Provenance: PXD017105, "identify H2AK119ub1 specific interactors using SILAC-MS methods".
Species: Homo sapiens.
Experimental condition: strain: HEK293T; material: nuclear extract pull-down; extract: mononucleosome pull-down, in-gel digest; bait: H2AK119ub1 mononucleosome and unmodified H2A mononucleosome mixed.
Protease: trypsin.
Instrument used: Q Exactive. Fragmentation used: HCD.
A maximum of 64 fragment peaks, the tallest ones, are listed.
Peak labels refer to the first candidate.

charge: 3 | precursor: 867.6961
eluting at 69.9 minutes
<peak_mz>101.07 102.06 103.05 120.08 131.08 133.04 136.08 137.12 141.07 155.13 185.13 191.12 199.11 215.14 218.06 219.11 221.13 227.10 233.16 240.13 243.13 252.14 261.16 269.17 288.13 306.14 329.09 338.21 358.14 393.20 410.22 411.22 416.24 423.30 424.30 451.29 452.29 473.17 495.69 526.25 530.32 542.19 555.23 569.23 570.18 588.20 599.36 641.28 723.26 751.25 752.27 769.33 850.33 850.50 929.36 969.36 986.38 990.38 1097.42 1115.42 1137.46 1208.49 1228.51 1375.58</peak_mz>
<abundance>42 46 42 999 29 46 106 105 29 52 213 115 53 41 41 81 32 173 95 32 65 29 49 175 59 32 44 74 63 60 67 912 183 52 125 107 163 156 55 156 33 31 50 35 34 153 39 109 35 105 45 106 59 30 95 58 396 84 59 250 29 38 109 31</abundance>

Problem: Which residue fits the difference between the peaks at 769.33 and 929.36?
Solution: The spacing of 160.03 matches cysteine (C) with carbamidomethylation, whose residue mass is 160.03.

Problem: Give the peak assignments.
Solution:
101.07,imm Q
102.06,imm E
120.08,imm F
133.04,imm C(cam)
136.08,imm Y
185.13,y1
191.12,a2
199.11,internal PE-CO
215.14,internal LE-CO
218.06,internal GC[+57.0215]
219.11,b2
227.10,internal PE
233.16,internal FL-CO
243.13,internal LE
261.16,internal FL
288.13,internal GTF-H2O
306.14,internal GTF
358.14,internal PEM
411.22,y3
473.17,internal PEMD
526.25,y4
588.20,internal PEMDD
641.28,y5
769.33,y6
929.36,y7
969.36,b8
986.38,y8
1097.42,y9-H2O
1115.42,y9
1208.49,b11-H2O
1228.51,y10
1375.58,y11

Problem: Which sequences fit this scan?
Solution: FAPEMDDYVGTFLEGC[+57.0215]QDDPER[+10.0083] (prob. 0.99)

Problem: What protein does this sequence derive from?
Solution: Myb-binding protein 1A (MYBBP1A, Q9BQG0), residues 348 to 369.

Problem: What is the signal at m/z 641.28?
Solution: The signal at m/z 641.28 is annotated y5: the last 5 residues (DDPER), charge 1+.

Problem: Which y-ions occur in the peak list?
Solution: y1, y3, y4, y5, y6, y7, y8, y9, y10 and y11.